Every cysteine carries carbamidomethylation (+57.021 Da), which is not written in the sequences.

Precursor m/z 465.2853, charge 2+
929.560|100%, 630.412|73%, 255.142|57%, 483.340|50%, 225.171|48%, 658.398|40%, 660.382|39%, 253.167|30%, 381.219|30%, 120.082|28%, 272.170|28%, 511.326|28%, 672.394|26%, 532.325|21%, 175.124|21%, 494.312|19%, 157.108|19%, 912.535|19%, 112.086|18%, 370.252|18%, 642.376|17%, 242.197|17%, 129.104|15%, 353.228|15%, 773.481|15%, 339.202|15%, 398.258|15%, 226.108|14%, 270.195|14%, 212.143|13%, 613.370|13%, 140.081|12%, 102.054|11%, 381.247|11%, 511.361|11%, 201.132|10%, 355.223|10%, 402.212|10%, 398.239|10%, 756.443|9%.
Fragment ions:
a5	630.412
y2-NH3	255.142
a4	483.340
b5	658.398
y5	660.382
b2-NH3	253.167
b3-NH3	381.219
immonium F	120.082
y2	272.170
b4	511.326
y4	532.325
b4-NH3	494.312
y1-H2O	157.108
immonium R-NH3	112.086
a3	370.252
a2	242.197
b3	398.258
b2	270.195
y3-NH3	402.212
Sequence: LRQLFPR
Certainty: probable
Backbone bonds with an ion: 4 of 6
Neutral mass: 928.556 Da

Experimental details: The enzyme used for digestion was trypsin.